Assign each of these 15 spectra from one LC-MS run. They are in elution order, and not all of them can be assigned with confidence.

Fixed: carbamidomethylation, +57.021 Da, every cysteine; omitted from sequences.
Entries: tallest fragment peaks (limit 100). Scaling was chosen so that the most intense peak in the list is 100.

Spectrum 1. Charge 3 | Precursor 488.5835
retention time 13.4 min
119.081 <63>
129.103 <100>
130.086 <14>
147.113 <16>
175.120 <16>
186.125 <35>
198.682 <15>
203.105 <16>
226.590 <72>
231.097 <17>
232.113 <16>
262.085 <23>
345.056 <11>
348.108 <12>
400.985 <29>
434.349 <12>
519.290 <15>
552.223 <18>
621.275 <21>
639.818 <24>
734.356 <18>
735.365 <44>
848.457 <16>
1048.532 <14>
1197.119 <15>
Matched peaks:
mz,ion
175.120,y1 +R
519.290,y4 +SEK
735.365,y6 +SE
848.457,y7 +L
1048.532,y9 +AE
639.818,y11^2 +TE
186.125,b2 +GK
ID: GKTEAELSESEKR (95%)
Monoisotopic mass: 1462.7264 Da | Mass error: +1.6 ppm | Explained intensity: 25%

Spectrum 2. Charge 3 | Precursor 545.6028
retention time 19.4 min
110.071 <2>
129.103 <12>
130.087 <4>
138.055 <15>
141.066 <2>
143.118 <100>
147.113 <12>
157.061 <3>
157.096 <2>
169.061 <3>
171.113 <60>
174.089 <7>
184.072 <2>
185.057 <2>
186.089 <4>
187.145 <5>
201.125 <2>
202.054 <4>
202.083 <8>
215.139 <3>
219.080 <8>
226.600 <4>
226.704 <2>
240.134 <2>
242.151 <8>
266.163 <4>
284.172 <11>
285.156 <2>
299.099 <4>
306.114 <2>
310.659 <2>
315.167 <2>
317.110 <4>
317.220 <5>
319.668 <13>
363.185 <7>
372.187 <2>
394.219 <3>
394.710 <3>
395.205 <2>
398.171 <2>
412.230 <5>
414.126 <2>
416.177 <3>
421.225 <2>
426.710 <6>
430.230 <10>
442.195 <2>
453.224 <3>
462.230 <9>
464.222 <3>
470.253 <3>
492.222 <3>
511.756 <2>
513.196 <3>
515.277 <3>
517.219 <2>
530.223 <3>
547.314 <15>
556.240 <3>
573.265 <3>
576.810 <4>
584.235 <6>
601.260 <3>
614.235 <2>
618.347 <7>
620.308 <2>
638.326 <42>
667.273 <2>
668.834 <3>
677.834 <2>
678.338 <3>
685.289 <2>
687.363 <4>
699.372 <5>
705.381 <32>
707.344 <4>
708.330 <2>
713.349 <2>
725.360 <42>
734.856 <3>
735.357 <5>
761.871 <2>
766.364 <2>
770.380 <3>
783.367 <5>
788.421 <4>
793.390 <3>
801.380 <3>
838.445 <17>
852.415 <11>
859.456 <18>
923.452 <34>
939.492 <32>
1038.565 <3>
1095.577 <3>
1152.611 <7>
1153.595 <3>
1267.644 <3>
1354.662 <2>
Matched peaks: -
ID: unidentified

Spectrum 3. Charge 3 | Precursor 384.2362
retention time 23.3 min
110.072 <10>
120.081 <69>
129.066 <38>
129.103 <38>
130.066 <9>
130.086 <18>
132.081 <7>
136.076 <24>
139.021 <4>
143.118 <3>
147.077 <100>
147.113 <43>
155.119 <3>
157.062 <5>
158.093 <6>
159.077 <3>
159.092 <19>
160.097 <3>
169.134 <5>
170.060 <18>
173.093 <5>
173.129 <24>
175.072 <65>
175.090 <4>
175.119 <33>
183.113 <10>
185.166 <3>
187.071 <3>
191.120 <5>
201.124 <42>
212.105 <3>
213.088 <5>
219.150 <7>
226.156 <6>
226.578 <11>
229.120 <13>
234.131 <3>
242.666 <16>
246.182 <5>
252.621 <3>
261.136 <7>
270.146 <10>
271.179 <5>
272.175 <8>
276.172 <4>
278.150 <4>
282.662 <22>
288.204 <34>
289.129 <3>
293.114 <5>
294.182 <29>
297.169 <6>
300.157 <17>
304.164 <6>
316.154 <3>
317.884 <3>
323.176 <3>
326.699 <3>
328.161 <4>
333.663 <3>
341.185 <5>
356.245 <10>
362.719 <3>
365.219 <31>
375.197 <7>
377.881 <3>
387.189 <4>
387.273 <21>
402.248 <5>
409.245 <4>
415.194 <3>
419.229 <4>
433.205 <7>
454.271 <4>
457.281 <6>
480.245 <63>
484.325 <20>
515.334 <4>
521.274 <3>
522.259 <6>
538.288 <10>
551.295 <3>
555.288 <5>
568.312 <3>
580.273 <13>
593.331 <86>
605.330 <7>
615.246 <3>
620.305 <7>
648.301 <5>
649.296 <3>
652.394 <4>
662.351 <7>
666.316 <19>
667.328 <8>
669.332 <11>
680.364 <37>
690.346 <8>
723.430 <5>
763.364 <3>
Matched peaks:
mz,ion
175.119,y1 +R
402.248,y3 +LN
515.334,y4 +I
652.394,y5 +H
326.699,y5^2
723.430,y6 +A
158.093,b2^2 +KW
297.169,b2-H2O
110.072,imm(H)
159.092,imm(W)
160.097,imm(W)+i
ID: KWIAHILNR (50%); or other (50%)

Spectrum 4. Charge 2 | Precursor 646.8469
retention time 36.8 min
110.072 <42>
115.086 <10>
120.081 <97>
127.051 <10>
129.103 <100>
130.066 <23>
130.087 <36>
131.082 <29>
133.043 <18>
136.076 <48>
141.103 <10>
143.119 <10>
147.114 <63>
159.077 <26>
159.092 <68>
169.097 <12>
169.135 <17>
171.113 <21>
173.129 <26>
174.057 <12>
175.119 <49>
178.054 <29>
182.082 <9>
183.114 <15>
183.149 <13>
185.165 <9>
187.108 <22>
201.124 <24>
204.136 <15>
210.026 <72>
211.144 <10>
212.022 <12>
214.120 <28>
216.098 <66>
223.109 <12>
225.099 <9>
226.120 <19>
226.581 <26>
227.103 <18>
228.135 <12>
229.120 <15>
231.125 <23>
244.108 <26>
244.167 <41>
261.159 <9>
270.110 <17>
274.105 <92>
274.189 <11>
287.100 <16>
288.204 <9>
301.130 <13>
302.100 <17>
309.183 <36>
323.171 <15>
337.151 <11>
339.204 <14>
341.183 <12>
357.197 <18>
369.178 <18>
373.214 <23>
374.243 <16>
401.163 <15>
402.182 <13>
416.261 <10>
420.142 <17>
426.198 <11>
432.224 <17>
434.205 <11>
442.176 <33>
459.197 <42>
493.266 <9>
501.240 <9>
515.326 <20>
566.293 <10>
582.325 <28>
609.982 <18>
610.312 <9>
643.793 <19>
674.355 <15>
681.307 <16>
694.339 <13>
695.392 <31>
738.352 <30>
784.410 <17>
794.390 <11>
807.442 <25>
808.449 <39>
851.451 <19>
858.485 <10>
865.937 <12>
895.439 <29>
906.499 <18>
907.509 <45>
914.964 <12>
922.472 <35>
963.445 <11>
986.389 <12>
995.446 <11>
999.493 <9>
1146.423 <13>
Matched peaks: -
ID: unknown

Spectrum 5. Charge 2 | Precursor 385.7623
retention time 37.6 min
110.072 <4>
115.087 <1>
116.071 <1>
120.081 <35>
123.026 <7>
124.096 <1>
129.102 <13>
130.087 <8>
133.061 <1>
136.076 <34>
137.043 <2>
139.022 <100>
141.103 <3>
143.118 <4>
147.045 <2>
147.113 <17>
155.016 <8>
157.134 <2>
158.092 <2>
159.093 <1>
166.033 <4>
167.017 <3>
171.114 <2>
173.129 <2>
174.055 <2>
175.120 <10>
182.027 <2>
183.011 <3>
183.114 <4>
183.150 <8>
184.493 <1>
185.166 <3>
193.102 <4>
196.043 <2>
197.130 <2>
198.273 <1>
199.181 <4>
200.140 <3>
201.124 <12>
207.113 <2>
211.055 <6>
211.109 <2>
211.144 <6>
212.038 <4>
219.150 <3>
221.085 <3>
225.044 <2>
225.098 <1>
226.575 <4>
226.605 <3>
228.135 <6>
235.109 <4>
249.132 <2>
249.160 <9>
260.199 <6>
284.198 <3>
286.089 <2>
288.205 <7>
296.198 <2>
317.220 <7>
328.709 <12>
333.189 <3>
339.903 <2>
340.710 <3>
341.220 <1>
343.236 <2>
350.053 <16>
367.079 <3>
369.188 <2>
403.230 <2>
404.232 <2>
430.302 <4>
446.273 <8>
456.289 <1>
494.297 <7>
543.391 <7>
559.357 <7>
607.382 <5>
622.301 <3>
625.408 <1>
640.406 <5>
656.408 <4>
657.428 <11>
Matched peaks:
mz,ion
147.113,y1 +K
260.199,y2 +I
317.220,y3 +G
430.302,y4 +I
543.391,y5 +L
657.428,y6 +N
228.135,b2 +LN
341.220,b3 +L
129.102,y1-H2O
130.087,y1-NH3
640.406,y6-NH3
211.109,b2-NH3
494.297,b5-NH3
607.382,b6-NH3
200.140,a2
ID: LNLIGIK (70%); or INILVAK (20%)
Different peptides fit this precursor.

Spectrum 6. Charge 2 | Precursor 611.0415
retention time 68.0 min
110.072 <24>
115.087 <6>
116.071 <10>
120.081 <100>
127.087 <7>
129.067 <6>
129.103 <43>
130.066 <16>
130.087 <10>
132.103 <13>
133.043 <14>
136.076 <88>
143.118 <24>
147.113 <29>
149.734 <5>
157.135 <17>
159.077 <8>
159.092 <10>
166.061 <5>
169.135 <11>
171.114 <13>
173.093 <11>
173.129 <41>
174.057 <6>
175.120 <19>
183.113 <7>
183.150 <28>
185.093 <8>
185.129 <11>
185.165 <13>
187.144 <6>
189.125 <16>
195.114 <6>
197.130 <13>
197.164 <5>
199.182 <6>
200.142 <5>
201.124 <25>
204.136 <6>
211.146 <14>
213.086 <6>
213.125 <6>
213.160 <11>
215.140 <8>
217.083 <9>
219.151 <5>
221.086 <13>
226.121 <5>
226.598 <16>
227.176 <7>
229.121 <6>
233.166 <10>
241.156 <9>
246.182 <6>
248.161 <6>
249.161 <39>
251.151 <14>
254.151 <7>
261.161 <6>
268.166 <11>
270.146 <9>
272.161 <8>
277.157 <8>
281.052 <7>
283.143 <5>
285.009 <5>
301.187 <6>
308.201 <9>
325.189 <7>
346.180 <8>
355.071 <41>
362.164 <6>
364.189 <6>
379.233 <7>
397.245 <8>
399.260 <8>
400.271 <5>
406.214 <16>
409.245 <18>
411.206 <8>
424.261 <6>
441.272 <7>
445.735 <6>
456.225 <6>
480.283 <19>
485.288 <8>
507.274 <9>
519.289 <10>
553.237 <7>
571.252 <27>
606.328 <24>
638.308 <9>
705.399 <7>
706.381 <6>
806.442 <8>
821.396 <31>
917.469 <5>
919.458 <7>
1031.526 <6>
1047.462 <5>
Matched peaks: -
ID: unknown

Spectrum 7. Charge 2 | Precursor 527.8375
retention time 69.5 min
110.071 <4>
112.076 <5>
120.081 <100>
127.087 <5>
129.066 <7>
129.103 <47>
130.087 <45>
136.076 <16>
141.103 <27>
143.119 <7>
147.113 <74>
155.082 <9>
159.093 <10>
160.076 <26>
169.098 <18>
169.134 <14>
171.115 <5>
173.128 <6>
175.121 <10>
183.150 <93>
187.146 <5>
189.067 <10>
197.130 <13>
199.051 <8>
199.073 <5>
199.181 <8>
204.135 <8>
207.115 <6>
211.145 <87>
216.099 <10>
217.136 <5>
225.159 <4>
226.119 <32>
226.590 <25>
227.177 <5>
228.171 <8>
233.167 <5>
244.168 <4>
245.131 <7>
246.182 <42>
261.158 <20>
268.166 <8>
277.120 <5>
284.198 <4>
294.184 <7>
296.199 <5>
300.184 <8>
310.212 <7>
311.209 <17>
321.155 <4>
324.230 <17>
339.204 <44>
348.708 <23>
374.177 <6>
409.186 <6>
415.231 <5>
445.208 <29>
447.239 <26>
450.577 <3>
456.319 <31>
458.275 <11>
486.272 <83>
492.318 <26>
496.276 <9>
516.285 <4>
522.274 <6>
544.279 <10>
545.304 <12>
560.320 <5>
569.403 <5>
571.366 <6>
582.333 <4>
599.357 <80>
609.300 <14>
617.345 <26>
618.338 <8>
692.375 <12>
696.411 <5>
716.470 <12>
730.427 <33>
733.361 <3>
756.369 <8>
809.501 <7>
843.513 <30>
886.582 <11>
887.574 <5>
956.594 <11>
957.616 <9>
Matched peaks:
mz,ion
147.113,y1 +K
246.182,y2 +V
456.319,y4 +PL
569.403,y5 +L
486.272,b4
599.357,b5 +L
300.184,b5^2
696.411,b6 +P
348.708,b6^2
809.501,b7 +L
129.103,y1-H2O
130.087,y1-NH3
228.171,y2-H2O
582.333,b5-NH3
458.275,a4
324.230,internal-LPL
ID: VRETLPLVK (50%); or other (50%)

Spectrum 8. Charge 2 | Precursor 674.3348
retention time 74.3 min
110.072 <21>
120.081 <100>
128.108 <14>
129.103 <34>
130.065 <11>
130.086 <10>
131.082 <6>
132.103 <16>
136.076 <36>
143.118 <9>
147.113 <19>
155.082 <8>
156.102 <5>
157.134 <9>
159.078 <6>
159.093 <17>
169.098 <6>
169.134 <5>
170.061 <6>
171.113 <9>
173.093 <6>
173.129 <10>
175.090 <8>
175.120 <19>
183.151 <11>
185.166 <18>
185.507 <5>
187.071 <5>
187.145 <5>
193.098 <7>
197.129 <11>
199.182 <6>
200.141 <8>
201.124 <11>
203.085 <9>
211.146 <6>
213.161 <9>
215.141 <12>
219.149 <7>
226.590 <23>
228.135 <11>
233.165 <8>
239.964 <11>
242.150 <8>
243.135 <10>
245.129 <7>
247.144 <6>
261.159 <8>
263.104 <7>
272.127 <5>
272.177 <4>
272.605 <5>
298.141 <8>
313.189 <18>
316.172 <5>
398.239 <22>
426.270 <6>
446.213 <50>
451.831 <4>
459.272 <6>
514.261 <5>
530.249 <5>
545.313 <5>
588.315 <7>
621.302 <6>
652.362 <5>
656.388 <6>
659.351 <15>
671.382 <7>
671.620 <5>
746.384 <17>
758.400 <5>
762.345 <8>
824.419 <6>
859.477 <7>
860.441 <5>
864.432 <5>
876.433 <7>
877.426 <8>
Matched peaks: -
ID: not identified

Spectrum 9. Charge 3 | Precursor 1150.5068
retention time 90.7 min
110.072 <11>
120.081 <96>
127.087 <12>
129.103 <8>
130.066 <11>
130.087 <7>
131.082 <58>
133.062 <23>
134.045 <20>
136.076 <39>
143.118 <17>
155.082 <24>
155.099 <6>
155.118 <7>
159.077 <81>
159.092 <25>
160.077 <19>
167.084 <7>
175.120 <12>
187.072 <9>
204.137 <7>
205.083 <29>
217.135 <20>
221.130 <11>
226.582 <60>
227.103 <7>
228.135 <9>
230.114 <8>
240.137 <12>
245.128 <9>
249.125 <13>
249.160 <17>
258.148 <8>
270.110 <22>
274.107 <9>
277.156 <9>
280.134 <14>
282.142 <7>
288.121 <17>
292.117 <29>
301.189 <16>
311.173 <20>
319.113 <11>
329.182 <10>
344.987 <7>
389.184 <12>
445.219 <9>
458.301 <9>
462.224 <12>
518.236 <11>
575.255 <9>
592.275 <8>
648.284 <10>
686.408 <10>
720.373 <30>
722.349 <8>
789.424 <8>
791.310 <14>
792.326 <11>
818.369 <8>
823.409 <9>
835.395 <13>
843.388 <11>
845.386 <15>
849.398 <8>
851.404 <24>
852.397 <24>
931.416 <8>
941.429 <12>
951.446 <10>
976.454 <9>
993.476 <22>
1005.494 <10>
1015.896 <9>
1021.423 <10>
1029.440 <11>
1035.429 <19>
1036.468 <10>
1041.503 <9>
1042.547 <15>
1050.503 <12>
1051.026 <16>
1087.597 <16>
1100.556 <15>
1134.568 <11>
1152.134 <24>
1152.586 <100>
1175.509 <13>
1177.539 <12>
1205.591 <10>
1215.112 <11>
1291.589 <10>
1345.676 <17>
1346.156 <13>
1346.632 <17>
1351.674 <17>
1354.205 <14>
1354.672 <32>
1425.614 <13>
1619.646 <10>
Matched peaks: -
ID: unknown

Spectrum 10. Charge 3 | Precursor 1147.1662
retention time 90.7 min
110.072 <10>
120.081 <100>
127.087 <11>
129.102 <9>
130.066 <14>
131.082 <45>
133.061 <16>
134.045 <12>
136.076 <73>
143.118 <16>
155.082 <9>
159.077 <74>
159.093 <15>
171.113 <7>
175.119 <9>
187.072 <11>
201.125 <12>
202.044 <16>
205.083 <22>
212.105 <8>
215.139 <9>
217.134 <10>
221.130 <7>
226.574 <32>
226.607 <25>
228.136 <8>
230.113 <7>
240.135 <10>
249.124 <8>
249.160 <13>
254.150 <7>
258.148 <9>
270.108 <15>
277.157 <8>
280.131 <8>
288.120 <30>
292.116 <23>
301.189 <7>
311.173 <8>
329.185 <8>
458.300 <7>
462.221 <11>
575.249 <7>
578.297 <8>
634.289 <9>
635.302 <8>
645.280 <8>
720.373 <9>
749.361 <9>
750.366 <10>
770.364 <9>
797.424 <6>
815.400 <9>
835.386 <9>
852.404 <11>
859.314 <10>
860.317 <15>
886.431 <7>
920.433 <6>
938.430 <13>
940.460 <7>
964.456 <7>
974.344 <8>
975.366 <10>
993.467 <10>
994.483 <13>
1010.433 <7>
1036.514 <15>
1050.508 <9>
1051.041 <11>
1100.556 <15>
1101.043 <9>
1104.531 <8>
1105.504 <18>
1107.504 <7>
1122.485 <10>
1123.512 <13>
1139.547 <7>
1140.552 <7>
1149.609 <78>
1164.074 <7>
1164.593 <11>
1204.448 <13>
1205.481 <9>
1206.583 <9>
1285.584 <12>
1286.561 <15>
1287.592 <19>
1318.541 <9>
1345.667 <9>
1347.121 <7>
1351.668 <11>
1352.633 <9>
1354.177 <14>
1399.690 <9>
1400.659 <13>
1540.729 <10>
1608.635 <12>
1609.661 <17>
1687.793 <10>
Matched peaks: -
ID: no peptide assigned

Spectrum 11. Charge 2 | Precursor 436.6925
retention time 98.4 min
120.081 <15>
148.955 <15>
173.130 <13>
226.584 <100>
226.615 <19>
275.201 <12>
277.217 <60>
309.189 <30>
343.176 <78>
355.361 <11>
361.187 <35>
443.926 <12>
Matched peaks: -
ID: unknown

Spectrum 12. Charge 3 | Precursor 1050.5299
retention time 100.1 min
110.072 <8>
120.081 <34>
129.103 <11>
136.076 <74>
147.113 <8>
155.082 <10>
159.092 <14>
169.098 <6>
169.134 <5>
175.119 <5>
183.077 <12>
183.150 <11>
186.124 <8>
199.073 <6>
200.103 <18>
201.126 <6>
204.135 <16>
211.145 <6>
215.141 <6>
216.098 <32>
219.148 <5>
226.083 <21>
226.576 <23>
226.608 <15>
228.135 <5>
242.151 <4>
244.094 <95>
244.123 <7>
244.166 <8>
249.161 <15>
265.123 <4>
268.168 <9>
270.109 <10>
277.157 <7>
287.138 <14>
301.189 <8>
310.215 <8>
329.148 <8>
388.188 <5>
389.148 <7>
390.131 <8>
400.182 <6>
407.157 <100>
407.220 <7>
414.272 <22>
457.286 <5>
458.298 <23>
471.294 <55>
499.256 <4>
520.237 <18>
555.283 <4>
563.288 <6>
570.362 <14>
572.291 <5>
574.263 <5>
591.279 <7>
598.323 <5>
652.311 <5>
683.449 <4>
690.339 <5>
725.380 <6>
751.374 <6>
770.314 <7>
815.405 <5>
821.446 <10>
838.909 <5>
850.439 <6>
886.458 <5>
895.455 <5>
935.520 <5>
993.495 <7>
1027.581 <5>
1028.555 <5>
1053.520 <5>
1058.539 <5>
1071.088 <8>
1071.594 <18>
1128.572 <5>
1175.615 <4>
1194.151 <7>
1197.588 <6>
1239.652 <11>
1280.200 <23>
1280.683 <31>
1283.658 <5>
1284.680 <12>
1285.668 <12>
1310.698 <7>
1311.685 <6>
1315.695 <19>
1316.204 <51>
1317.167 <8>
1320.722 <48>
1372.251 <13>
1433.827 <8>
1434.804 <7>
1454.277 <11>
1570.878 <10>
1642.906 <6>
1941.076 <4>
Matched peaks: -
ID: no peptide assigned

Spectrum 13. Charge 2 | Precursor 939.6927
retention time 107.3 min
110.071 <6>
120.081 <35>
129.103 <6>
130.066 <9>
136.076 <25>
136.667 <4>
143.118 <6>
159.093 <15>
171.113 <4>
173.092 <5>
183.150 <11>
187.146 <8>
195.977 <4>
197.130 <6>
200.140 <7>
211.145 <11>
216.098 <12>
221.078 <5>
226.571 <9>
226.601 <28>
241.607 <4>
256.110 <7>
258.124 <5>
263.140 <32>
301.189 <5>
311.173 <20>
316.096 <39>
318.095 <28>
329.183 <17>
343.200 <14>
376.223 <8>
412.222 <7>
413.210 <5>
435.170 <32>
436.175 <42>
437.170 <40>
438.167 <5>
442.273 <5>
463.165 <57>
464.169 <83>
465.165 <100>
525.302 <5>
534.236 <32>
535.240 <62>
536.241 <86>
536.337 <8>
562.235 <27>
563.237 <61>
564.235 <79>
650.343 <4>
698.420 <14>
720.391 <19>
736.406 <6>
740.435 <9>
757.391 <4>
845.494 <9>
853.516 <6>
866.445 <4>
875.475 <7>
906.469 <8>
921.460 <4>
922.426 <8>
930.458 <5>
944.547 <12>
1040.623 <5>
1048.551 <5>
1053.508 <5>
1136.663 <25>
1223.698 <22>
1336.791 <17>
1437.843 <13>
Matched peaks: -
ID: no peptide assigned
Several fragments fit a peptide of similar m/z: ITNLTLSPSVIFGYLLK/2 at m/z 940.05, with b3 329.183, y6 740.435, y7 853.516, y11 1223.698, y12 1336.791, y13 1437.843

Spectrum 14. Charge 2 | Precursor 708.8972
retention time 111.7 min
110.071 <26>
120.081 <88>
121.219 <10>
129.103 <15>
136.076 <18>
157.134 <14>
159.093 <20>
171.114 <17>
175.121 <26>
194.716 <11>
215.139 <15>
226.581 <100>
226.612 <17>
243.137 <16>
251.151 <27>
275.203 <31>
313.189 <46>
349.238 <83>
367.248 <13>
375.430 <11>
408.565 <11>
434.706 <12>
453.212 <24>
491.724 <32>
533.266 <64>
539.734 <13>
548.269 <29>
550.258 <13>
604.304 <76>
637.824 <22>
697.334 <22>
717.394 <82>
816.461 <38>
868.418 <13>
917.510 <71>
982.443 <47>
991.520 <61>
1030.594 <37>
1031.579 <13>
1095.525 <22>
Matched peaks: -
ID: no reliable match
Several fragments fit a peptide of similar m/z: HLSDPFGNNLLTVIAGTAER/3 at m/z 709.04, with y1 175.121, b2 251.151, b4 453.212, y5 533.266, b5 550.258, y6 604.304, b6 697.334, y7 717.394, y8 816.461, y9 917.510, b9 982.443, y10 1030.594, b10 1095.525

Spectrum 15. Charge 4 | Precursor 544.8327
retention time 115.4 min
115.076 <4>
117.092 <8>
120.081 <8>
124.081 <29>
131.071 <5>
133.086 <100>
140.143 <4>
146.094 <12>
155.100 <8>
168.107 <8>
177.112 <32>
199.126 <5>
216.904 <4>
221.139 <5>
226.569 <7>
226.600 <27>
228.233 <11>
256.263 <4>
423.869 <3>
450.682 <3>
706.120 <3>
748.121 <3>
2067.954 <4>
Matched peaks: -
ID: not identified

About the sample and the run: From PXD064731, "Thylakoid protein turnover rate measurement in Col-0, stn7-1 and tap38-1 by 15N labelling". The biological material was derived from Arabidopsis thaliana. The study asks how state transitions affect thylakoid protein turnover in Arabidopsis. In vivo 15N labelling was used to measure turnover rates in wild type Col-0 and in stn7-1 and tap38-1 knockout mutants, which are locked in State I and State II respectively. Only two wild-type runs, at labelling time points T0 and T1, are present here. For digestion, trypsin was used. Tandem mass spectra were obtained on Orbitrap Exploris 240 by means of HCD fragmentation.